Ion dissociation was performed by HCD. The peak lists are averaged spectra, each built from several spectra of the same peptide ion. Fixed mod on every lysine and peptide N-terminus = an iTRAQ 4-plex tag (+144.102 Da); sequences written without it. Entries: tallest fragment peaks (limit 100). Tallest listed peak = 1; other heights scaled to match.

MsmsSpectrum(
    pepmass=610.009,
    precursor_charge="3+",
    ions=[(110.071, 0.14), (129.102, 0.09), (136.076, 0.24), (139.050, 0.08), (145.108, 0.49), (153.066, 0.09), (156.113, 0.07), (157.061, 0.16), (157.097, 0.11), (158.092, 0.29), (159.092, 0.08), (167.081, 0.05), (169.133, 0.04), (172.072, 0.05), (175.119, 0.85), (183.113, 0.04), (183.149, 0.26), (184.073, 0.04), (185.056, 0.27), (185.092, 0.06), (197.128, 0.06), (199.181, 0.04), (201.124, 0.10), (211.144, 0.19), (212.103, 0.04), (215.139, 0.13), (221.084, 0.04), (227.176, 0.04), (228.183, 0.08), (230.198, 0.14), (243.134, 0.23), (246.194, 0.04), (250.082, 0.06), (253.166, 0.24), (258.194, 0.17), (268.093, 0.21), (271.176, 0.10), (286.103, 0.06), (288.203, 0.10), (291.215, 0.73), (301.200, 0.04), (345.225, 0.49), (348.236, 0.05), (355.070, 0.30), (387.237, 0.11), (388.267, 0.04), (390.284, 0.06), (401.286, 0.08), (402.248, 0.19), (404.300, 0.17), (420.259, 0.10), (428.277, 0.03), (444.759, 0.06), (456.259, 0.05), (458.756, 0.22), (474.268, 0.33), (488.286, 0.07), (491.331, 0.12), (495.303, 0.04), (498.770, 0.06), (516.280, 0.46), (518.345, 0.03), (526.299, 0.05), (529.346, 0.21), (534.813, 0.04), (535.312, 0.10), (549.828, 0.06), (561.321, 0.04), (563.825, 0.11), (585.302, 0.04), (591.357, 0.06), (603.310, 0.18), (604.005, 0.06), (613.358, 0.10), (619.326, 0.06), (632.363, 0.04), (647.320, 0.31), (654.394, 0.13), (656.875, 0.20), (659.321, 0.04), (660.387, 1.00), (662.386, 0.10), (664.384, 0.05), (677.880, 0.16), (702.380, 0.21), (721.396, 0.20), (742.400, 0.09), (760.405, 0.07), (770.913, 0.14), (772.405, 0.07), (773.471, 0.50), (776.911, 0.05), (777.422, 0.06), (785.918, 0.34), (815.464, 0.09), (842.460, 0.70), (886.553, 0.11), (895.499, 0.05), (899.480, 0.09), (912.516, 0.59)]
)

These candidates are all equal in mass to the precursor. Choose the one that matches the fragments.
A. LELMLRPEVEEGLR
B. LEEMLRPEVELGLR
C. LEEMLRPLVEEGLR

C, i.e. LEEMLRPLVEEGLR.

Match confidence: almost certain
Matched peaks: 145.108 -> intact tag | 158.092 -> y1-NH3 | 175.119 -> y1 | 183.149 -> internal PL-CO | 211.144 -> internal PL | 230.198 -> a1 | 258.194 -> b1 | 271.176 -> y2-NH3 | 288.203 -> y2 | 345.225 -> y3 | 387.237 -> b2 | 456.259 -> y4-H2O | 458.756 -> b6++ | 474.268 -> y4 | 488.286 -> a3 | 498.770 -> b7-NH3++ | 516.280 -> b3 | 526.299 -> y9-NH3++ | 534.813 -> y9++ | 563.825 -> b8++ | 585.302 -> y5-H2O | 591.357 -> y10++ | 603.310 -> y5 | 604.005 -> precursor-H2O+++ | 613.358 -> b9++ | 619.326 -> a4 | 647.320 -> b4 | 656.875 -> y11++ | 677.880 -> b10++ | 702.380 -> y6 | 721.396 -> y12++ | 742.400 -> b11++ | 760.405 -> b5 | 770.913 -> b12++ | 776.911 -> y13-H2O++ | 777.422 -> y13-H2O++ isotope | 785.918 -> y13++ | 815.464 -> y7 | 899.480 -> b6-NH3 | 912.516 -> y8